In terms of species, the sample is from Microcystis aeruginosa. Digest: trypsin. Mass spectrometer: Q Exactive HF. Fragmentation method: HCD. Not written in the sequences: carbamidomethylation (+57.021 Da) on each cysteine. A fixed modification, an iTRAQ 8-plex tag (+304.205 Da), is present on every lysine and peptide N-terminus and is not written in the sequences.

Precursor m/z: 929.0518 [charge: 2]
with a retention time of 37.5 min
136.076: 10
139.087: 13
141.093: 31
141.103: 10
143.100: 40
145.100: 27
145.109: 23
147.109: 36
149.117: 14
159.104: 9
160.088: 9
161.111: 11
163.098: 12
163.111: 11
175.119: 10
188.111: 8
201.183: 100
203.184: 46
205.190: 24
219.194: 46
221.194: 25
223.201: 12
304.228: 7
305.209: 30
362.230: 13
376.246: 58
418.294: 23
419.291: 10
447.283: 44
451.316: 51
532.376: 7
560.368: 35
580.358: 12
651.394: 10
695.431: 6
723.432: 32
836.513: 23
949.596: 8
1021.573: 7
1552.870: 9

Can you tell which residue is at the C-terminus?
K, that is, lysine.

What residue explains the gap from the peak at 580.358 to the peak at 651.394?
Here the gap is 71.036, a match for alanine (A) with its residue mass of 71.037.

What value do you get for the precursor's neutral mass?
From (m/z − 1.00728) × 2 we get 1856.089 Da.

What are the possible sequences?
1) AALYIIQEAEK, 0.99

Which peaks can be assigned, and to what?
immonium Y at 136.076, cleaved tag at 305.209, b1 at 376.246, a2 at 419.291, b2 at 447.283, y1 at 451.316, a3 at 532.376, b3 at 560.368, y2 at 580.358, y3 at 651.394, a4 at 695.431, b4 at 723.432, b5 at 836.513, b6 at 949.596, y6 at 1021.573

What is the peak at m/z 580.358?
The ion y2 gives the peak at m/z 580.358; it corresponds to the last 2 residues (EK), charge 1+.

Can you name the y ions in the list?
y1, y2, y3 and y6.

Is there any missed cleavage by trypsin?
It has none.